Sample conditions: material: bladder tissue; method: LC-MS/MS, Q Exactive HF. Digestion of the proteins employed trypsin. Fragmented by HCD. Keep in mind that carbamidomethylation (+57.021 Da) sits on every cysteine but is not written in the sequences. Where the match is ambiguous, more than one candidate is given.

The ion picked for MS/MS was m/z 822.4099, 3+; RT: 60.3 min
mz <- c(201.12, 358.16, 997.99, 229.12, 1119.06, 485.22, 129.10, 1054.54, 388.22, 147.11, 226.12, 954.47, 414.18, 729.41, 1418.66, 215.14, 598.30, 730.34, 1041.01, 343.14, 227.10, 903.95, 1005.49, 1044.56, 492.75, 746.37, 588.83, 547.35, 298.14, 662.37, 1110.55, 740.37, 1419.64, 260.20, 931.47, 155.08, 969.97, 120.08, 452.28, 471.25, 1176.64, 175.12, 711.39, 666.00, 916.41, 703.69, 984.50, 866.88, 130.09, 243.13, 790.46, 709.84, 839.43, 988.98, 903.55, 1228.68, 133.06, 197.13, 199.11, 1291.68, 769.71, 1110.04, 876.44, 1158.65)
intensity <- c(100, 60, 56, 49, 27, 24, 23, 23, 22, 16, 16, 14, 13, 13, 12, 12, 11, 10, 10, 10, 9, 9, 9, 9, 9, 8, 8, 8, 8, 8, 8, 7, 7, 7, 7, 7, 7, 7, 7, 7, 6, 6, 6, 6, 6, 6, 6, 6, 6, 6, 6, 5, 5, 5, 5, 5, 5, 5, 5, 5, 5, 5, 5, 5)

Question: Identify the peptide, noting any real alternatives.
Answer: DIEISTEEEKDTGDLKDSSLLK - 99%

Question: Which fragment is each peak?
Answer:
ion	m/z
y1-H2O	129.10
y1-NH3	130.09
y1	147.11
a2	201.12
internal IE-CO	215.14
b2	229.12
internal IE	243.13
y2	260.20
b3	358.16
y8++	452.28
b4	471.25
y5	547.35
y11++	588.83
y6	662.37
y20+++	746.37
y7	790.46
y15++	839.43
y8	903.55
y16++	903.95
y17++	954.47
y18-H2O++	988.98
y18++	997.99
y19++	1054.54
y20-H2O++	1110.04
y20-NH3++	1110.55
y20++	1119.06
y11	1176.64
y12	1291.68